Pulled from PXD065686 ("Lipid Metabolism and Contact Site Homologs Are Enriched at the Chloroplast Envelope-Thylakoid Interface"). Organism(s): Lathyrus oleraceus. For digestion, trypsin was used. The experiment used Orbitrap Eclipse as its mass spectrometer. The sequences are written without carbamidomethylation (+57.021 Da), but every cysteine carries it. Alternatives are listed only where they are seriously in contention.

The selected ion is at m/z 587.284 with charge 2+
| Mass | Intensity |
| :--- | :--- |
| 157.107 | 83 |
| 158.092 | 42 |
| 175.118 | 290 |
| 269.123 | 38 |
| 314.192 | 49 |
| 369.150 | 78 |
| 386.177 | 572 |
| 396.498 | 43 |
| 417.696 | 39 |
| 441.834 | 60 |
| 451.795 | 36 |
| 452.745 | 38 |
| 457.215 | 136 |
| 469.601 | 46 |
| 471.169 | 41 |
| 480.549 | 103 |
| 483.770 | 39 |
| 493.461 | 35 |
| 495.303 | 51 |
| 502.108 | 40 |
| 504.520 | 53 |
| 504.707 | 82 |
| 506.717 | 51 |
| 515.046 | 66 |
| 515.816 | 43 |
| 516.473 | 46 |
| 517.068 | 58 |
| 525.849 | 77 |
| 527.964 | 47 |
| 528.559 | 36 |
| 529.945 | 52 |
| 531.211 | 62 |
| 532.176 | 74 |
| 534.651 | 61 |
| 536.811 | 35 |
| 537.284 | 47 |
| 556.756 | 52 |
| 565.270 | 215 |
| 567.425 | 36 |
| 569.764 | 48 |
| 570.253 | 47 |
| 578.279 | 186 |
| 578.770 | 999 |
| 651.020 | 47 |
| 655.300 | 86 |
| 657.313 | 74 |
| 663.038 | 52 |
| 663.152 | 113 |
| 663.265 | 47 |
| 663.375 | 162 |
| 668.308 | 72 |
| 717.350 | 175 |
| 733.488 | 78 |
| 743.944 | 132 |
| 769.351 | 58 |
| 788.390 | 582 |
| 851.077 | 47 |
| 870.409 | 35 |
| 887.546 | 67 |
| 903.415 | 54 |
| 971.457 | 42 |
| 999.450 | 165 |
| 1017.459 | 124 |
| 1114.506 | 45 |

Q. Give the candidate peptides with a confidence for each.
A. {"RNDAPNTTER": 0.99}

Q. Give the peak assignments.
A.
175.118	y1
717.350	y6
788.390	y7
903.415	y8
1017.459	y9
386.177	b3
457.215	b4
668.308	b6
769.351	b7
870.409	b8
999.450	b9
157.107	y1-H2O
158.092	y1-NH3
369.150	b3-NH3
269.123	b5-NH3²⁺
971.457	a9
578.279	parent-H2O²⁺
578.770	parent-NH3²⁺

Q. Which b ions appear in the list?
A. b3, b4, b6, b7, b8 and b9.

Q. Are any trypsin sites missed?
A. Missed cleavage count: 1; located after R1.

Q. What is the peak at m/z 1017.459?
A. Ion y9 is the peak at m/z 1017.459: the last 9 residues (NDAPNTTER), charge 1+.

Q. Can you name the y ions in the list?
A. y1, y6, y7, y8 and y9.